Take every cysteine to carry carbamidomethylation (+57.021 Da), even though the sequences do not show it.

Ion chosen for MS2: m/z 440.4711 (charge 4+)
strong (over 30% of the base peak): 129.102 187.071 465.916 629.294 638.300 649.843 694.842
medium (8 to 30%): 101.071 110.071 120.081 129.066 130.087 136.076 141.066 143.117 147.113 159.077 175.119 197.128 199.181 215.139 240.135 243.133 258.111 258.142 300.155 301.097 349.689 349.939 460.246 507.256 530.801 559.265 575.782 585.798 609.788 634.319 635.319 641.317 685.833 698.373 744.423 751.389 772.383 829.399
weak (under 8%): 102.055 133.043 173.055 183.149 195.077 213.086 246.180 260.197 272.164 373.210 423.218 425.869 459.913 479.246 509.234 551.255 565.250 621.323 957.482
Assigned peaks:
- 147.113: y1 +K
- 260.197: y2 +L
- 507.256: y4 +CS
- 635.319: y5 +Q
- 772.383: y6 +H
- 829.399: y7 +G
- 957.482: y8 +K
- 479.246: y8++
- 559.265: y9++ +C
- 609.788: y10++ +T
- 638.300: y11++ +G
- 425.869: y11+++
- 694.842: y12++ +I
- 751.389: y13++ +L
- 129.066: b2 +AG
- 258.111: b3 +E
- 129.102: y1-H2O
- 130.087: y1-NH3
- 629.294: y11-H2O++
- 685.833: y12-H2O++
- 101.071: a2
- 141.066: GT-H2O internal
- 159.077: GT internal
- 187.071: GE internal
- 215.139: EL-CO internal
- 243.133: EL internal
- 300.155: GEL internal
- 102.055: immonium E
- 110.071: immonium H
- 133.043: immonium C(cam)
Likeliest peptide: AGELIGTCKGHQCSLK
How sure: 99%
Next best: -
Calculated mass: 1757.8553 Da | Precursor error: +0.0 ppm | Explained intensity: 56% | Backbone bonds with an ion: 13 of 15 | Precursor neutral mass: 1757.855 Da

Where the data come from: Conditions of this sample: run type: standard. Peptide fragmentation: HCD. Sample: chemically synthesised peptides.